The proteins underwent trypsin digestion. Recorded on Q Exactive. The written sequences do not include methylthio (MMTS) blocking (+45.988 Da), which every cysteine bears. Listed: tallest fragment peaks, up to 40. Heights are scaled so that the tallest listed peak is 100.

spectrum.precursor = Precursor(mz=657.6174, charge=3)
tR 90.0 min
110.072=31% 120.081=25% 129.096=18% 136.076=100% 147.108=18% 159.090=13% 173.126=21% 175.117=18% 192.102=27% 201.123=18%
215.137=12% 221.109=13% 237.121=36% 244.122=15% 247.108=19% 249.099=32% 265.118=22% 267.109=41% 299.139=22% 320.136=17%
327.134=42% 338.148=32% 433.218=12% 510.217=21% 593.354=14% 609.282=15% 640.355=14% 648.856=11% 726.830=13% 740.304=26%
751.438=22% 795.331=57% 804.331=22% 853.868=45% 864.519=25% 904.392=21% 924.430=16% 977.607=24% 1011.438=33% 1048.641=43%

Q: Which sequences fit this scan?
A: YTVQDESHSEWVSCVR [0.99]

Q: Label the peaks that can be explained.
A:
175.117,y1
510.217,y4
609.282,y5
1011.438,y8
740.304,y12²⁺
804.331,y13²⁺
853.868,y14²⁺
904.392,y15²⁺
265.118,b2
795.331,y13-H2O²⁺
247.108,b2-H2O
237.121,a2
201.123,int. TV
110.072,imm H
136.076,imm Y
159.090,imm W
Further peaks fit a co-eluting peptide: EHALLAYTLGVK (2+, m/z 657.87): b2 267.109, b3 338.148, y7 751.438, y8 864.519, y9 977.607, y10 1048.641